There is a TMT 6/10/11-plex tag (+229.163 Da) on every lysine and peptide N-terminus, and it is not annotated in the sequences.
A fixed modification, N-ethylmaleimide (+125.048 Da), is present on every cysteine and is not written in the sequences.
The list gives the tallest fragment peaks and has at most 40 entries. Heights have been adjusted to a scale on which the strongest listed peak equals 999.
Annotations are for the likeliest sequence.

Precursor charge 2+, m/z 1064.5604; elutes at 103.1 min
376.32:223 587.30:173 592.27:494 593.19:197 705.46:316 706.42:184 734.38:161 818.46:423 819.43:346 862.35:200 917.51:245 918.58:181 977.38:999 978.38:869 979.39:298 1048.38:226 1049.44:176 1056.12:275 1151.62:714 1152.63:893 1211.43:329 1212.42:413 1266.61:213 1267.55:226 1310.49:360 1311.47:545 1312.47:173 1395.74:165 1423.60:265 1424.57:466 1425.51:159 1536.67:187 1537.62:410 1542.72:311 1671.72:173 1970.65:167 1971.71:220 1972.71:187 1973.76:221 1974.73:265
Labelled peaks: 376.32 y1 +K | 592.27 y3 +SE | 705.46 y4 +L | 818.46 y5 +L | 917.51 y6 +V | 1151.62 y8 +AY | 1266.61 y9 +D | 587.30 b2 +CE | 734.38 b3 +F | 862.35 b4 +Q | 977.38 b5 +D | 1048.38 b6 +A | 1211.43 b7 +Y | 1310.49 b8 +V | 1423.60 b9 +L | 1536.67 b10 +L | 593.19 y3 13C | 706.42 y4 13C | 918.58 y6 13C | 1049.44 b6 13C
Putative peptide: CEFQDAYVLLSEK
Confidence: confident, 99%
Formula: C91[13C]8H152N18[15N]2O29S | Calculated monoisotopic mass: 2127.0964 Da | Mass error: +4.6 ppm | Matched intensity: 48% | Bond coverage: 10 of 12 | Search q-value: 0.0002 | Protein: 60 kDa heat shock protein, mitochondrial (Hspd1, P63038) | Residues: 237-249 | Species: Mus musculus | Measured neutral mass: 2127.106 Da

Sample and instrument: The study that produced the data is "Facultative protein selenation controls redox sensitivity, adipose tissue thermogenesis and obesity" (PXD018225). Taxon: Mus musculus. Proteins were cut into peptides with trypsin. Instrument: LTQ Orbitrap Velos; fragmentation: CID. Expect fragment mass errors of up to 0.5 m/z.